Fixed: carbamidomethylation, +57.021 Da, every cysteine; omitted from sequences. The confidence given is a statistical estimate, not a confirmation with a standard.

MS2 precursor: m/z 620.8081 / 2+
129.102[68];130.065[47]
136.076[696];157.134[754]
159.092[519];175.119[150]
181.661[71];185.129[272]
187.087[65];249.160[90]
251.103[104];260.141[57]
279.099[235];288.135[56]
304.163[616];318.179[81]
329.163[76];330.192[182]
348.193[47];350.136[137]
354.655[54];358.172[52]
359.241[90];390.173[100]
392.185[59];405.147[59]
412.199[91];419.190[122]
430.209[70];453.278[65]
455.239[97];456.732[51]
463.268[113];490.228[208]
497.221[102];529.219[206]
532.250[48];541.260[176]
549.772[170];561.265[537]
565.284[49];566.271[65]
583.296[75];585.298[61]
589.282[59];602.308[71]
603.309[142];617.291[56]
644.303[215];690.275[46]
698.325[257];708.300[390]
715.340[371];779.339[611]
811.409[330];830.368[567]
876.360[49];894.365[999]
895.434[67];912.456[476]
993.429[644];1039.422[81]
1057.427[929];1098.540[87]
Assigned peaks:
- y1-H2O+, 129.102
- immonium W, 159.092
- y3+, 318.179
- b3+, 329.163
- b4-H2O+, 412.199
- b4+, 430.209
- y4+, 455.239
- y8++, 456.732
- y9-NH3++, 541.260
- y9++, 549.772
- y5-NH3+, 566.271
- y5+, 583.296
- y10++, 585.298
- y6+, 698.325
- y7+, 811.409
- y8-NH3+, 895.434
- y8+, 912.456
- y9+, 1098.540
Peptide call: AAWTIDQHGNK (0.99)
PTMs: none; Chemical formula: C54H81N17O17; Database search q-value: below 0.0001; Source protein: Probable acyl-CoA dehydrogenase FadE2 (fadE2, P96831); Position in protein: 317-327; Species: Mycobacterium tuberculosis
Another precursor seems to contribute: ALYDAM[Oxidation]AADER, 2+, precursor 621.28. Ions: y1+ 175.119, b2+ 185.129, y2+ 304.163, b3+ 348.193, y3+ 419.190, y4+ 490.228, y5+ 561.265, y6+ 708.300, y7+ 779.339, y8+ 894.365, y9+ 1057.427

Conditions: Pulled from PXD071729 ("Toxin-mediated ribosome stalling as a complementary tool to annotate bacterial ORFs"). The sample analysed here came from Mycobacterium tuberculosis H37Rv. The study uses induction of the ribosome-stalling toxin VapC4 in Mycobacterium tuberculosis to find newly synthesized proteins and help annotate open reading frames. A vapC4 expression plasmid was induced (or not) with anhydrotetracycline in a parental strain and a vapBC4 deletion strain, and nascent proteins were labelled and enriched. Protease used: trypsin. Measurements were performed with Orbitrap Eclipse as the instrument.